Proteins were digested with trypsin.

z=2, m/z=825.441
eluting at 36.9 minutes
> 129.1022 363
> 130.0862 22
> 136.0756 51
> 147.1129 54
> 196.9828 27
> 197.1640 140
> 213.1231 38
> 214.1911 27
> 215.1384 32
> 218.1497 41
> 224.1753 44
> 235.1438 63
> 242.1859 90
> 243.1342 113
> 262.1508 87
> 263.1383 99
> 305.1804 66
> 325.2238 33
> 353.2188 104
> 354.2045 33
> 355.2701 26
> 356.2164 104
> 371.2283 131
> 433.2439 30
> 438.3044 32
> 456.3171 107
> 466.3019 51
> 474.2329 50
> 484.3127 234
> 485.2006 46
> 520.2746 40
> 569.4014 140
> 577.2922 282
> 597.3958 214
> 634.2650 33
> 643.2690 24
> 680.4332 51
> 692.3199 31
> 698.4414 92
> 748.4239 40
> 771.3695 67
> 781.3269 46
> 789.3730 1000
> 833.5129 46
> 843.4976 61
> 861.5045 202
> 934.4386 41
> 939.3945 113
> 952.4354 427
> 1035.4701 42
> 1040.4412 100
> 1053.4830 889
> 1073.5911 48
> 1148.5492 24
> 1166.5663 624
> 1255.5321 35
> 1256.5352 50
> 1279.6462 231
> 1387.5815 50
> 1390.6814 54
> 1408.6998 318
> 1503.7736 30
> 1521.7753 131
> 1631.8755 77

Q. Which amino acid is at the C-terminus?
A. Lysine, i.e. K.

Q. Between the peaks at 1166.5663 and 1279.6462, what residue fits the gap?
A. The gap equals 113.0799 and corresponds to leucine or isoleucine (L/I), which has a residue mass of 113.0841.

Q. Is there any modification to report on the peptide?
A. The answer is no.

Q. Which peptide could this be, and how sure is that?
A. KLEIITYPDGSQSAK
Posterior probability: 99%

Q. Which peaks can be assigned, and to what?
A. 789.3730: y8; 1053.4830: y10; 1166.5663: y11; 952.4354: y9; 129.1022: y1-H2O; 1408.6998: y13; 577.2922: y6; 484.3127: b4; 1279.6462: y12; 597.3958: b5; 861.5045: b7; 569.4014: a5; 371.2283: b3; 1521.7753: y14; 243.1342: int. LE; 456.3171: a4; 353.2188: b3-H2O; 356.2164: int. LEI; 698.4414: b6; 242.1859: b2; 771.3695: y8-H2O; 305.1804: y3; 843.4976: b7-H2O; 1390.6814: y13-H2O; 147.1129: y1; 680.4332: b6-H2O; 136.0756: immonium Y; 466.3019: b4-H2O; 1073.5911: b9; 833.5129: a7; 485.2006: int. PDGSQ; 224.1753: b2-H2O; 1035.4701: y10-H2O; 218.1497: y2; 520.2746: y5; 354.2045: b3-NH3; 215.1384: int. IT; 692.3199: y7; 1503.7736: b14; 433.2439: y4; 214.1911: a2; 1148.5492: y11-H2O; 130.0862: y1-NH3

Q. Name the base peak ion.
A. At m/z 789.3730: y8, corresponding to the last 8 residues (PDGSQSAK), charge 1+.

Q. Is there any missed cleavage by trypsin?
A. missed=1; after K1.

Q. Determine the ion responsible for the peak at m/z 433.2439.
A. The signal at m/z 433.2439 corresponds to y4, namely the last 4 residues (QSAK), charge 1+.

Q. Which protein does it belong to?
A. WW domain-containing protein (SMACR_02435, A0A8S8ZQM9), residues 77 to 91.